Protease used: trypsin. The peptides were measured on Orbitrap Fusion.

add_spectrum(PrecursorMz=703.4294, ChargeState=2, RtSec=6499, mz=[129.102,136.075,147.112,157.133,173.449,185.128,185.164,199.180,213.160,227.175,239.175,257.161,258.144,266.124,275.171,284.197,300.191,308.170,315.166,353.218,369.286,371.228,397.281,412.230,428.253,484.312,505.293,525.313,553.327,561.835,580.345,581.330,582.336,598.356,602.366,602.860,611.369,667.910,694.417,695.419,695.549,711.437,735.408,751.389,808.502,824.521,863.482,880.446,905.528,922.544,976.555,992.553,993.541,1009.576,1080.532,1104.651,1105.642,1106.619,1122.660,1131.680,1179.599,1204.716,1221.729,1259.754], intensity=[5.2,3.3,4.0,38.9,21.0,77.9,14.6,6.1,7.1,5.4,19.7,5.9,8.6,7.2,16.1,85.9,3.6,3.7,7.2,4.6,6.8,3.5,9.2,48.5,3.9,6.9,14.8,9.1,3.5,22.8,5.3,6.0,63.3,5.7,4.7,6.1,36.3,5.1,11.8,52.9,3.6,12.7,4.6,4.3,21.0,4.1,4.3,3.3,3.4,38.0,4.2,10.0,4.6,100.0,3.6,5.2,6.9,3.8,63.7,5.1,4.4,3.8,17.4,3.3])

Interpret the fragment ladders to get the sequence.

Taking the precursor at m/z 703.4294 with its charge of 2+, we get a neutral mass of 1404.844 Da.

For the y series, read from the C-terminus and start from water plus a proton (19.018):
y1 147.112: +128.094 = K
y2 275.171: +128.059 = Q
y3 412.230: +137.059 = H
y4 525.313: +113.083 = L/I
y5 582.336: +57.023 = G
y6 695.419: +113.083 = L/I
y7 808.502: +113.083 = L/I
y8 922.544: +114.042 = N
y9 1009.576: +87.032 = S
y10 1122.660: +113.084 = L/I
y11 1221.729: +99.069 = V
End of the y ladder to MH+: 184.12 = possibly A + L/I

Reading from the N-terminal end, the b series starts at a proton (1.007):
b2 185.128: +184.121 = possibly A + L/I
b3 284.197: +99.069 = V
b4 397.281: +113.084 = L/I
b5 484.312: +87.031 = S
b6 598.356: +114.044 = N
b7 711.437: +113.081 = L/I
b8 824.521: +113.084 = L/I
b? 1131.680: +307.159 = an unresolved gap
b? 1259.754: +128.074 = Q
(MH+ - H2O) less the final b ion: 128.09 = K

The steps fix [184.121 Da]VLSNLLGLHQK, where a mass stands for residues that they leave open. L = Leu or Ile.

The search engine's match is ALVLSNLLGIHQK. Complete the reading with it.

- AL: calculated 184.121, observed 184.121
Its calculated mass is 1404.845 Da, and the precursor gives 1404.844.

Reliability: confident
Peaks accounted for:
* 1009.576 = y9
* 284.197 = b3
* 185.128 = b2
* 1122.660 = y10
* 582.336 = y5
* 695.419 = y6
* 412.230 = y3
* 157.133 = a2
* 922.544 = y8
* 611.369 = y11²⁺
* 561.835 = y10²⁺
* 808.502 = y7
* 1221.729 = y11
* 275.171 = y2
* 505.293 = y9²⁺
* 185.164 = int LV-CO
* 711.437 = b7
* 694.417 = parent-H2O²⁺
* 992.553 = y9-NH3
* 397.281 = b4
* 525.313 = y4
* 258.144 = y2-NH3
* 266.124 = int HQ
* 315.166 = int LSN
* 213.160 = int LV
* 1105.642 = y10-NH3
* 484.312 = b5
* 369.286 = a4
* 602.860 = y11-NH3²⁺
* 199.180 = int LL-CO
* 581.330 = b6-NH3
* 257.161 = y2-H2O
* 598.356 = b6
* 227.175 = int LL
* 580.345 = b6-H2O
* 1104.651 = y10-H2O
* 129.102 = y1-H2O
* 1131.680 = b11
* 667.910 = y12²⁺
* 602.366 = y11-H2O²⁺
* 824.521 = b8
* 147.112 = y1
* 308.170 = int GIH
* 300.191 = int VLS
* 1259.754 = b12